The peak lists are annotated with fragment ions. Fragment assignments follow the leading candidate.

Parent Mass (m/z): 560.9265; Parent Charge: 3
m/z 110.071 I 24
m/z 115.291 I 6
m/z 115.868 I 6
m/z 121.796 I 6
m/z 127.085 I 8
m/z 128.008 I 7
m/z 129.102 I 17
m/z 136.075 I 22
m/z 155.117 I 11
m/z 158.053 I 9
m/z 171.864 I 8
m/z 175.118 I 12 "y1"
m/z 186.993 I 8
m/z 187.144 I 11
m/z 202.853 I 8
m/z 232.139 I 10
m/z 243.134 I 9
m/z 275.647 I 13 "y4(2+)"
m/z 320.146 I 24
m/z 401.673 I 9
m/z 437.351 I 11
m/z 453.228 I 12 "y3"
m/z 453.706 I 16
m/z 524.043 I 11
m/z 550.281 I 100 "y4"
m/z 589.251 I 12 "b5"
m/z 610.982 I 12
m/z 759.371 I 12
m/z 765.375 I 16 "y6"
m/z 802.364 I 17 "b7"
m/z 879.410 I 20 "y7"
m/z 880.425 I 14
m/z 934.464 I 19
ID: TKDDENVNSQPFMR, probability 90%
Intensity explained: 40%; Bond coverage: 6 of 13; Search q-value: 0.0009; Specificity: one end was not made by the enzyme

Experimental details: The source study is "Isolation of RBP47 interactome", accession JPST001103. Derived from Arabidopsis thaliana. Sample conditions: material: leaf; extract: anti-GFP immunoprecipitate, on-bead tryptic digest. Protease for the digest: trypsin. These spectra were measured on LTQ Orbitrap.